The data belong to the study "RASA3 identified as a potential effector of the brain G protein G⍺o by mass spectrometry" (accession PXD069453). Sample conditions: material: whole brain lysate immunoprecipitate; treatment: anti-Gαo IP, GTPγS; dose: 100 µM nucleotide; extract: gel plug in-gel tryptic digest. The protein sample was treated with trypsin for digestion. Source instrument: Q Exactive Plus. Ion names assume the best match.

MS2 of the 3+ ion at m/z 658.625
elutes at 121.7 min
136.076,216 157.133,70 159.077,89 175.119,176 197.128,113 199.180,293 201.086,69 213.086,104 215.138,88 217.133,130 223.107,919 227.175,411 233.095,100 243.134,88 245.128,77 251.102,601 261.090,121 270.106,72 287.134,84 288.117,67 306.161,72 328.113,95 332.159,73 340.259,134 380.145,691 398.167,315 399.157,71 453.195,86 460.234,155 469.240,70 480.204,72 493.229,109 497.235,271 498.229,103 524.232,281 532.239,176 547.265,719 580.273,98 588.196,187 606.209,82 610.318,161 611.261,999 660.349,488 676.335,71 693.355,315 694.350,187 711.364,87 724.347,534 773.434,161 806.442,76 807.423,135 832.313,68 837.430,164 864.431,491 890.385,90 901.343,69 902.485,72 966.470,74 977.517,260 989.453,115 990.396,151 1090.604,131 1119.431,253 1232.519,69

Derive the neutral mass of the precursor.
A neutral mass of 1972.853 Da follows from (m/z − 1.00728) × 3.

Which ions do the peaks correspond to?
175.119  y1 +R
306.161  y2 +M
453.195  y3 +M(+15.99)
524.232  y4 +A
611.261  y5 +S
724.347  y6 +L
837.430  y7 +L
966.470  y8 +E
261.090  b2 +ME
606.209  b5 +DTE
460.234  y4-CH4SO
547.265  y5-CH4SO
660.349  y6-CH4SO
773.434  y7-CH4SO
588.196  b5-H2O
832.313  b7-H2O
990.396  b9-H2O
1119.431  b10-H2O
1232.519  b11-H2O
233.095  a2
270.106  internal SAE-H2O
288.117  internal SAE
332.159  internal PFS
532.239  internal PFSAE

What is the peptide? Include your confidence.
MEDTEPFSAELLSAM(+15.99)MR (high, 85%) / MEDTEPFSAELLSAMM(+15.99)R (very low, 15%)
Too few site-determining ions to place the modification firmly.

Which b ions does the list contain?
b2 and b5.

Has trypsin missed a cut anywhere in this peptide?
No missed sites.